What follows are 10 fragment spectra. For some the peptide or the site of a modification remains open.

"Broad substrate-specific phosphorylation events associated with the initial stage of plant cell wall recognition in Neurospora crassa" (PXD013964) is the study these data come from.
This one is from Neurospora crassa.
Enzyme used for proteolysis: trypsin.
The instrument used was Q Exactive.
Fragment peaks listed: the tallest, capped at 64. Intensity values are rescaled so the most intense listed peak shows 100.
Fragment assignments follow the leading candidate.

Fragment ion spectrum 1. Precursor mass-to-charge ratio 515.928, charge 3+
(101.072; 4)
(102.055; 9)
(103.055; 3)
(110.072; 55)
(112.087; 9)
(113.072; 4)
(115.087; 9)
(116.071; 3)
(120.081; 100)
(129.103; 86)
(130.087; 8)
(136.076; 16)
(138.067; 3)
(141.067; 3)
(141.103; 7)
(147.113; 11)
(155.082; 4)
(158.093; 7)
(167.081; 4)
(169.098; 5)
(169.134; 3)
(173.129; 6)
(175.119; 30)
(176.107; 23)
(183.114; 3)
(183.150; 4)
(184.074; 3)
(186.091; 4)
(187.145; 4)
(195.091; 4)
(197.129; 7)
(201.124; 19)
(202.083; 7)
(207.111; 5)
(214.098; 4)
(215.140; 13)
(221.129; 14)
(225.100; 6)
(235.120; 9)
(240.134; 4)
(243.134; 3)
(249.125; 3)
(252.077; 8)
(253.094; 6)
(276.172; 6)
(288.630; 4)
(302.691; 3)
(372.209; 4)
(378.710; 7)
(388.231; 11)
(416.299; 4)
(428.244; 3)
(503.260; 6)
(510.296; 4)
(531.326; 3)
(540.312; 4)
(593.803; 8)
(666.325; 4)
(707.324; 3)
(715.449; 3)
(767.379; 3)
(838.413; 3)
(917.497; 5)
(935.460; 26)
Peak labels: 175.119 = y1 +R | 388.231 = y3 +VN | 503.260 = y4 +D | 666.325 = y5 +Y | 767.379 = y6 +T | 838.413 = y7 +A | 935.460 = y8 +P | 249.125 = b2 +FT | 158.093 = y1-NH3 | 221.129 = a2 | 112.087 = immonium R-NH3 | 120.081 = immonium F | 136.076 = immonium Y
Best hit: FTSFKPATYDVNR
Conf.: near certain, 99%
Formula: C71H104N18O21
Intensity explained: 35%
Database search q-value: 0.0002
Organism: Neurospora crassa

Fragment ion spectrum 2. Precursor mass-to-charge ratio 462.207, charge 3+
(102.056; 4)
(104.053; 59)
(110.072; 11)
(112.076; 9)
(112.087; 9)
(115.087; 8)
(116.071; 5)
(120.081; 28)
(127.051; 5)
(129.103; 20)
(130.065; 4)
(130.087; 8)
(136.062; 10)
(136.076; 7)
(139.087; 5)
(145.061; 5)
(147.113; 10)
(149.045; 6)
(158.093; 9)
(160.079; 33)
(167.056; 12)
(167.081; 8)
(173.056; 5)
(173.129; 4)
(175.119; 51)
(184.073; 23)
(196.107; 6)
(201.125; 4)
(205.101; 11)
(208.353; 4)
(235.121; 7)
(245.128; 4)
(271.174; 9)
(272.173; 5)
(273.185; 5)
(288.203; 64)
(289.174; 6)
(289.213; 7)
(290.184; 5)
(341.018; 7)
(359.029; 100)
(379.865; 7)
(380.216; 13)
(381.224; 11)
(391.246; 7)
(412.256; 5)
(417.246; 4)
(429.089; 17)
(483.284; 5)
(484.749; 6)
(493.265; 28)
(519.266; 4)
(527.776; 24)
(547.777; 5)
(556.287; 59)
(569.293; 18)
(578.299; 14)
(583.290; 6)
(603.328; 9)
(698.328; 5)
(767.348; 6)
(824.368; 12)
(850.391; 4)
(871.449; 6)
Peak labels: 175.119 = y1 +R | 288.203 = y2 +I | 417.246 = y3 +E | 603.328 = y4 +W | 380.216 = y5++ +R | 493.265 = y7++ +PE | 158.093 = y1-NH3 | 271.174 = y2-NH3 | 871.449 = y6-NH3 | 484.749 = y7-NH3++ | 527.776 = y8-H3PO4++ | 578.299 = y9-H3PO4++ | 205.101 = a2 | 698.328 = PERWE internal | 102.056 = immonium E | 104.053 = immonium M | 112.087 = immonium R-NH3
Best hit: MTS(+79.97)PERWEIR
Conf.: near certain, 98%
Formula: C56H90N17O20PS
Intensity explained: 37%
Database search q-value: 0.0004
Organism: Neurospora crassa

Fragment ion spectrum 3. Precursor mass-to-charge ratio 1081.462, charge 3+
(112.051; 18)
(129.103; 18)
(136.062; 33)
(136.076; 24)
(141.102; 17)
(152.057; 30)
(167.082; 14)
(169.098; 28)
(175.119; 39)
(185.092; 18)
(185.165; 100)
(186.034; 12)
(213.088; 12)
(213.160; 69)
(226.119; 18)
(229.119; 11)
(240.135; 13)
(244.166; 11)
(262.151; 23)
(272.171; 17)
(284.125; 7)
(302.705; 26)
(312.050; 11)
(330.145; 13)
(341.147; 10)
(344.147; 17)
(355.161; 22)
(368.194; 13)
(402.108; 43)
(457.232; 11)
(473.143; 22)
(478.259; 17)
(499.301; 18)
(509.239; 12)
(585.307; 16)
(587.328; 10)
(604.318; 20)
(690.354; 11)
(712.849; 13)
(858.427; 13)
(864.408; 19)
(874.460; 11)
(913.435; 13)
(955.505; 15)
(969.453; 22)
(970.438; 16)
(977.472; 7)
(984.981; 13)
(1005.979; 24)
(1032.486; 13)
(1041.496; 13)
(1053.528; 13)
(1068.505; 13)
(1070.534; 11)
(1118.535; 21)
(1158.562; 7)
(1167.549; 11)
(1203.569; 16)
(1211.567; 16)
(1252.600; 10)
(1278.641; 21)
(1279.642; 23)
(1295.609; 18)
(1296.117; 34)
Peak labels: 175.119 = y1 +R | 499.301 = y4 +PQV | 955.505 = y8 | 478.259 = y8++ | 1070.534 = y9 +D | 585.307 = y10++ +V | 213.160 = b2 +IV | 457.232 = b4 +ED | 712.849 = y13-H3PO4++ | 977.472 = y18-H3PO4++ | 1005.979 = y19-H3PO4++ | 1041.496 = y20-H3PO4++ | 864.408 = b9-H2O | 185.165 = a2 | 226.119 = PAG internal | 284.125 = DPA internal | 341.147 = DPAG internal | 344.147 = VED internal | 355.161 = PAGE internal
Best hit: IVEDPAGEAT(+79.97)AGETAVEGT(+79.97)DVDENGRPQVR
Conf.: likely, 80%
Not ruled out: IVEDPAGEAT(+79.97)AGET(+79.97)AVEGTDVDENGRPQVR, long shot, 5%
Same sequence; the site is what is uncertain.
Organism: Neurospora crassa

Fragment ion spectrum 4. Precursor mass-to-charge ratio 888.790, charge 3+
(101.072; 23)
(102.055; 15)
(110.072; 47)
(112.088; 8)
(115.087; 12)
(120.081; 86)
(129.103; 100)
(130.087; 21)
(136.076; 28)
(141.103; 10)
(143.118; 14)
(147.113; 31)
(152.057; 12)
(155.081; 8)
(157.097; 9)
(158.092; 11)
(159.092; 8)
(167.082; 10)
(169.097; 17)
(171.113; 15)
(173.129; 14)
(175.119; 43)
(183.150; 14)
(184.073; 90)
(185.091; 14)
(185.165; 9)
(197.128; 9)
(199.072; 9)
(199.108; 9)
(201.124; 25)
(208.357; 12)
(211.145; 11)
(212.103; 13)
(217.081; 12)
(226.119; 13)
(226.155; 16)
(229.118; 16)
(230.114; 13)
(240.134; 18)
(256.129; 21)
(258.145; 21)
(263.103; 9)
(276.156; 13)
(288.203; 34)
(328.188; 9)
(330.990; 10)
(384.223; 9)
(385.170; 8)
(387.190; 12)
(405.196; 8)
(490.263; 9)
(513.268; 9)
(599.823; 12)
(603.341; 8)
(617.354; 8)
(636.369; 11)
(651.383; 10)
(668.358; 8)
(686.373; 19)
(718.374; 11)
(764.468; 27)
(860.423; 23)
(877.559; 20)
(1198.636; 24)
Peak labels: 147.113 = y1 +K | 276.156 = y2 +E | 405.196 = y3 +E | 617.354 = y5 +LV | 226.155 = b2 +KP | 384.223 = b4 +TG | 651.383 = b7 +GPL | 764.468 = b8 +L | 877.559 = b9 +L | 129.103 = y1-H2O | 130.087 = y1-NH3 | 258.145 = y2-H2O | 387.190 = y3-H2O | 686.373 = y6-H3PO4 | 1198.636 = y11-H3PO4 | 599.823 = y11-H3PO4++ | 212.103 = GGP internal | 256.129 = PTG internal | 385.170 = PSEA internal | 513.268 = PSEAK internal | 101.072 = immonium Q | 102.055 = immonium E | 120.081 = immonium F
Best hit: KPTGGPLLLFDTQPSEAKS(+79.97)LVEEK
Conf.: very likely, 85%
Not ruled out: KPTGGPLLLFDTQPS(+79.97)EAKSLVEEK, long shot, 5%
Same sequence; the site is what is uncertain.
Formula: C116H191N28O41P
Intensity explained: 44%
Organism: Neurospora crassa

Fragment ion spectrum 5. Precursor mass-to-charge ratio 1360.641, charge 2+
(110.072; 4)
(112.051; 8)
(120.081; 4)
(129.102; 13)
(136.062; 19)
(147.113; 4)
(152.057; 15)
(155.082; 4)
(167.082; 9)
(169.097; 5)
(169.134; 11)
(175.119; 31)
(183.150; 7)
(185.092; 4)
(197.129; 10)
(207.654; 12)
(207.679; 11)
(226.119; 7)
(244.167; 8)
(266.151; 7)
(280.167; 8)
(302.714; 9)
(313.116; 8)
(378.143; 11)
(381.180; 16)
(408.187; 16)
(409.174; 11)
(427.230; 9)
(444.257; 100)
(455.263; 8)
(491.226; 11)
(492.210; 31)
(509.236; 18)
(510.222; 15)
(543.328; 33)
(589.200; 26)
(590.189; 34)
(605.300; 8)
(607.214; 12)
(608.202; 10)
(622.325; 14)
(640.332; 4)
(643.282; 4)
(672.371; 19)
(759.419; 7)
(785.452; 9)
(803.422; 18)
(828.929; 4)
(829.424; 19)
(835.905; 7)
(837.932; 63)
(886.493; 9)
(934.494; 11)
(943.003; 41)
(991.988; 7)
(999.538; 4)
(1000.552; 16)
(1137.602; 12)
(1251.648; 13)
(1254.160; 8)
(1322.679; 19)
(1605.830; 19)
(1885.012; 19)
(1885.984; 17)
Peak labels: 175.119 = y1 +R | 444.257 = y4 +PAT | 543.328 = y5 +V | 672.371 = y6 +E | 785.452 = y7 +I | 886.493 = y8 +T | 1000.552 = y9 +N | 1137.602 = y10 +H | 1251.648 = y11 +N | 1322.679 = y12 +A | 1605.830 = y15 +PSV | 803.422 = y15++ | 991.988 = y18++ +PLS(+79.97) | 427.230 = y4-NH3 | 837.932 = y16-H3PO4++ | 1885.012 = y18-H3PO4 | 943.003 = y18-H3PO4++ | 999.538 = y19-H3PO4++ | 313.116 = b3-H3PO4 | 607.214 = b5-H2O | 608.202 = b5-NH3 | 640.332 = b6-H3PO4 | 167.082 = PS-H2O internal | 169.097 = PA internal | 169.134 = VP-CO internal | 185.092 = PS internal | 197.129 = VP internal | 378.143 = PLS(+79.97) internal | 491.226 = IPLS(+79.97) internal | 110.072 = immonium H
Best hit: QDS(+79.97)LTIPLS(+79.97)PSVANHNTIEVPATR
Conf.: likely, 70%
Not ruled out: QDSLT(+79.97)IPLS(+79.97)PSVANHNTIEVPATR, long shot, 30%
Same sequence; the site is what is uncertain.
Organism: Neurospora crassa

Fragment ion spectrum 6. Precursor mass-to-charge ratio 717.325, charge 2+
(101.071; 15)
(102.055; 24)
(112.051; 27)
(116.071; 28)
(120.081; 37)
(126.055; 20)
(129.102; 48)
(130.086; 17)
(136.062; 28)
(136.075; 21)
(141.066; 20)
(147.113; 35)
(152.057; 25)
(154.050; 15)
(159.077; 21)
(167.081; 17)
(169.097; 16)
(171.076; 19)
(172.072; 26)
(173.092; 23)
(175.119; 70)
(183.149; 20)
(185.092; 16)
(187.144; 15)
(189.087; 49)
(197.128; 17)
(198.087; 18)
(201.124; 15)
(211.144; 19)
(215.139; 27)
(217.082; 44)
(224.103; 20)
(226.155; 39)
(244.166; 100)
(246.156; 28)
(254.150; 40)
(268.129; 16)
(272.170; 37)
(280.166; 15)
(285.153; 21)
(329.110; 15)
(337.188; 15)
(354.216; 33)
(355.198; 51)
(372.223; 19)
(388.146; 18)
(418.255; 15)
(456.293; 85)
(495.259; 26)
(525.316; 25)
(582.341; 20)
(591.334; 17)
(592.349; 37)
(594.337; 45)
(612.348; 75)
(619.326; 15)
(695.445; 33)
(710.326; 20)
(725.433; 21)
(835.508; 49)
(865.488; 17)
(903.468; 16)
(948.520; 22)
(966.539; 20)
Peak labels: 175.119 = y1 +R | 246.156 = y2 +A | 456.293 = y4 +PI | 710.326 = y6 +SS(+79.97) | 159.077 = b2 +GT | 525.316 = y5-H3PO4 | 612.348 = y6-H3PO4 | 725.433 = y7-H3PO4 | 141.066 = b2-H2O | 254.150 = b3-H2O | 355.198 = b4-H3PO4 | 244.166 = a3
Best hit: GTIT(+79.97)SAISS(+79.97)PIAR
Conf.: toss-up, 50%
Not ruled out: GTITS(+79.97)AISS(+79.97)PIAR, toss-up, 40%
Same sequence; the site is what is uncertain.
Organism: Neurospora crassa

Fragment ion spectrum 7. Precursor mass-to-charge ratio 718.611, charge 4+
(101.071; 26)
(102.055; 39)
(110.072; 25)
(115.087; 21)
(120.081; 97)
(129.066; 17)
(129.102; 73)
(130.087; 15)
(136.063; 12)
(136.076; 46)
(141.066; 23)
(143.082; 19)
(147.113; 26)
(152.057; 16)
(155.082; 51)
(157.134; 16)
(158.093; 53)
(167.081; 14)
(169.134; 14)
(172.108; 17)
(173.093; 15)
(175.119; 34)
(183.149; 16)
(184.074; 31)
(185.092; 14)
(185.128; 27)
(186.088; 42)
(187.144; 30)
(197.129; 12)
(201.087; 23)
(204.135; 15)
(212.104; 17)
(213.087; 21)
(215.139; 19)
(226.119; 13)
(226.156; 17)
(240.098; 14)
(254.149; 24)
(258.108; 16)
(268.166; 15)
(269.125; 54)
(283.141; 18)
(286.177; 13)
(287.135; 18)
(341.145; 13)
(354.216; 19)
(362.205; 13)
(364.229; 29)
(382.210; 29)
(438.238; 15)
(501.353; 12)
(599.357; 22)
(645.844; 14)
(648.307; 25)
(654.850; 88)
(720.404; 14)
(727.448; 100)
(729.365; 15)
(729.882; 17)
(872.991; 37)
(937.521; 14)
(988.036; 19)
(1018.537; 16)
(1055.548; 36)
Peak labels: 147.113 = y1 +K | 501.353 = y4 +VVR | 727.448 = y6 +PE | 364.229 = y6++ | 186.088 = b2 +NA | 287.135 = b3 +T | 129.102 = y1-H2O | 130.087 = y1-NH3 | 872.991 = y16-H3PO4++ | 937.521 = y17-H3PO4++ | 988.036 = y18-H3PO4++ | 269.125 = b3-H2O | 382.210 = b4-H2O | 158.093 = a2 | 268.166 = ATL-H2O internal | 286.177 = ATL internal | 101.071 = immonium Q | 102.055 = immonium E
Best hit: NATLAAEQTEGLERPPS(+79.97)AIDPEVVRK
Conf.: very likely, 90%
Formula: C119H200N35O45P
Intensity explained: 36%
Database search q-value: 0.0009
Organism: Neurospora crassa

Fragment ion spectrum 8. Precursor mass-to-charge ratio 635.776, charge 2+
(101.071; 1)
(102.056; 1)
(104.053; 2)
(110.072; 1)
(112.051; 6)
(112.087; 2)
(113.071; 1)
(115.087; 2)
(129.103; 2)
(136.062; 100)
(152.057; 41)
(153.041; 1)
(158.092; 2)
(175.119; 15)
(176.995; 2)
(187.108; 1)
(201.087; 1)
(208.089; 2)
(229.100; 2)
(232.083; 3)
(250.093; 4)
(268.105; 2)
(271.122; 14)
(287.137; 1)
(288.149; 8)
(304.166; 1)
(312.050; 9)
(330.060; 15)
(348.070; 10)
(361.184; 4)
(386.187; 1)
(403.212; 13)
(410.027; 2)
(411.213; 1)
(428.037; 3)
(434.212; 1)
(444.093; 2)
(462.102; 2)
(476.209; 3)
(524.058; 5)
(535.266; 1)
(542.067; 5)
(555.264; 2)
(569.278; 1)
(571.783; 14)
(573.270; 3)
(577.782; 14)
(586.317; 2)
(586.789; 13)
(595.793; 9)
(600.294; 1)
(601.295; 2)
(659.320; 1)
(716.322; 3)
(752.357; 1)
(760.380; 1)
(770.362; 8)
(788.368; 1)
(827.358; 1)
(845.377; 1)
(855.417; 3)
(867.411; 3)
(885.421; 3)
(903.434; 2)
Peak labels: 175.119 = y1 +R | 403.212 = y3 +PM | 288.149 = b2 +MR | 600.294 = b6 | 158.092 = y1-NH3 | 386.187 = y3-NH3 | 573.270 = y5-H3PO4 | 788.368 = y8-H3PO4 | 885.421 = y9-H3PO4 | 271.122 = b2-NH3 | 770.362 = b8-H3PO4 | 867.411 = b9-H3PO4 | 434.212 = b9-H3PO4++ | 586.789 = p-H3PO4++ | 104.053 = immonium M | 112.087 = immonium R-NH3
Best hit: MRPGGTST(+79.97)PMR
Conf.: likely, 70%
Not ruled out: MRPGGTS(+79.97)TPMR, long shot, 25%
Same sequence; the site is what is uncertain.
Organism: Neurospora crassa

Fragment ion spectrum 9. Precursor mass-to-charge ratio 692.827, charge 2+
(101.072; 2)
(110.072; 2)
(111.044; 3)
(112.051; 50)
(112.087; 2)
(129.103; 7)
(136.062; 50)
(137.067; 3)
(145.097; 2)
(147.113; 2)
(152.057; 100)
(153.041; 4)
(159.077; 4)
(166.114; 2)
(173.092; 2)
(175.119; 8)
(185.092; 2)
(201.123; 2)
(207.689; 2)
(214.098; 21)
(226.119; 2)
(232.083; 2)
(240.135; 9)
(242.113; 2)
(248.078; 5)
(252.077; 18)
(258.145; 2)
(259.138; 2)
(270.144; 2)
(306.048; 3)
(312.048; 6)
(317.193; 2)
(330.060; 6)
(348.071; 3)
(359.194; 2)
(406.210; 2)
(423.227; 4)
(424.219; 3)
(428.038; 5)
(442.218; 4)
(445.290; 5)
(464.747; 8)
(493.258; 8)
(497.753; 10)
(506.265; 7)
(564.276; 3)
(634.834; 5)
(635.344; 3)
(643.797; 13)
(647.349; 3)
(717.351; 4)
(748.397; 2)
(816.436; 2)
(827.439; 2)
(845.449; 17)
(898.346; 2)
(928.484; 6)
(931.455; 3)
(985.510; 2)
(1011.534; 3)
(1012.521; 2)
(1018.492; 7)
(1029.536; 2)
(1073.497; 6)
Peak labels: 147.113 = y1 +K | 445.290 = y4 +AAR | 647.349 = y6 +SD | 748.397 = y7 +T | 845.449 = y8 +P | 423.227 = y8++ | 159.077 = b2 +AS | 258.145 = b3 +V | 359.194 = b4 +T | 129.103 = y1-H2O | 827.439 = y8-H2O | 928.484 = y9-H3PO4 | 464.747 = y9-H3PO4++ | 1029.536 = y10-H3PO4 | 240.135 = b3-H2O | 112.087 = immonium R-NH3
Best hit: ASVTT(+79.97)PTSDAARK
Conf.: very likely, 90%
Formula: C53H94N17O24P
Intensity explained: 16%
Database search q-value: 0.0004
Organism: Neurospora crassa

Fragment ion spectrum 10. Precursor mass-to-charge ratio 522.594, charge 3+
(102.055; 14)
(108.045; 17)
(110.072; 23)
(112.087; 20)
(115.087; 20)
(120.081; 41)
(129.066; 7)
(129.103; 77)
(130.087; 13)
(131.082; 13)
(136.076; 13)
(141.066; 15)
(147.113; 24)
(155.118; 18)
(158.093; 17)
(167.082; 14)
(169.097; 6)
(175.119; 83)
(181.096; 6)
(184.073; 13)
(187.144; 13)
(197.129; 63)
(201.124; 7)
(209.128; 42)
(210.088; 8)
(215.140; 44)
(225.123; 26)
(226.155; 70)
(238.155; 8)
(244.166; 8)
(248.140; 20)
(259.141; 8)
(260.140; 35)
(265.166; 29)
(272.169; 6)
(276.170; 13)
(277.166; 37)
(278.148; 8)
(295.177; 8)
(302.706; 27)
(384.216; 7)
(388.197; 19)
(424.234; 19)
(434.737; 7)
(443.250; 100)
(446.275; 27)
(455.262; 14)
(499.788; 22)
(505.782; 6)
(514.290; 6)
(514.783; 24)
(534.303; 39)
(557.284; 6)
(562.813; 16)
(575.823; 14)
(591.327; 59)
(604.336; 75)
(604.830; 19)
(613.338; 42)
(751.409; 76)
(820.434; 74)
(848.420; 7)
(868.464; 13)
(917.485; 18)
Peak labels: 175.119 = y1 +R | 446.275 = y4 +SIA | 443.250 = y8++ | 499.788 = y9++ +I | 158.093 = y1-NH3 | 868.464 = y8-NH3 | 434.737 = y8-NH3++ | 534.303 = y10-H3PO4++ | 613.338 = y12-H3PO4++ | 225.123 = b2-H2O | 102.055 = a1 | 215.140 = a2 | 112.087 = immonium R-NH3
Best hit: ELGTS(+79.97)IPRADSIAR
Conf.: very likely, 85%
Not ruled out: none of these, long shot, 15%
Formula: C62H109N20O25P
Intensity explained: 28%
Organism: Neurospora crassa